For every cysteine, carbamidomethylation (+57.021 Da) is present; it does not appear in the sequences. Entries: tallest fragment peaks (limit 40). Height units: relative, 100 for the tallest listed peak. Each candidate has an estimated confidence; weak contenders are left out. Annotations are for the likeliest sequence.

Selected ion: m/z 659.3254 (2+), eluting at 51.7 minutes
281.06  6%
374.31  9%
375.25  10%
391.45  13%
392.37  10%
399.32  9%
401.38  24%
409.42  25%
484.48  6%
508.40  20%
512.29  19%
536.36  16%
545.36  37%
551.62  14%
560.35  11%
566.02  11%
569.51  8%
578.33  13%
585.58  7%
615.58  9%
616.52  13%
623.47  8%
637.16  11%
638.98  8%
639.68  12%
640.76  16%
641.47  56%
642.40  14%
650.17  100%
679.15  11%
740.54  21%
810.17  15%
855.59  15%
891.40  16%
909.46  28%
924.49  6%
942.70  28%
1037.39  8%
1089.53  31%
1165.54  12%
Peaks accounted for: [(281.06, "y2"), (391.45, "y3-18"), (409.42, "y3"), (508.40, "y4"), (545.36, "y9(2+)"), (560.35, "b5-18"), (578.33, "b5"), (639.68, "y5"), (650.17, "prec-18(2+)"), (679.15, "b6"), (740.54, "y6"), (810.17, "b7"), (855.59, "y7"), (891.40, "b8-18"), (909.46, "b8"), (924.49, "y8-18"), (942.70, "y8"), (1037.39, "b9"), (1089.53, "y9"), (1165.54, "b10")]
Candidate: LDFSDTMVQQK[Label:13C(6)] (prob. 0.99)
Modified residues: a heavy SILAC label on K11; Formula: C50[13C]6H90N14O20S; Monoisotopic mass: 1316.6378 Da; Precursor error: -1.2 ppm; Intensity explained: 61%; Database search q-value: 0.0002; From protein: Serine/threonine-protein kinase N2 (Pkn2, Q8BWW9); Protein positions: 34-44; Taxon: Mus musculus; Measured neutral mass: 1316.636 Da; Order not fixed by the main ion series: L1-D2

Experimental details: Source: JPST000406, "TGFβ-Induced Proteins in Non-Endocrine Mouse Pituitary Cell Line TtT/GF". Species of origin: Mus musculus. Sample conditions: strain: TtT/GF; material: cultured cells; silac mix: vehicle (light) and SB431542 TGFβ receptor I inhibitor (heavy); fraction: fraction 2. Digestion was done with trypsin. The experiment used LTQ Orbitrap as its mass spectrometer. Fragments were measured at unit resolution, so match them within 0.5 m/z.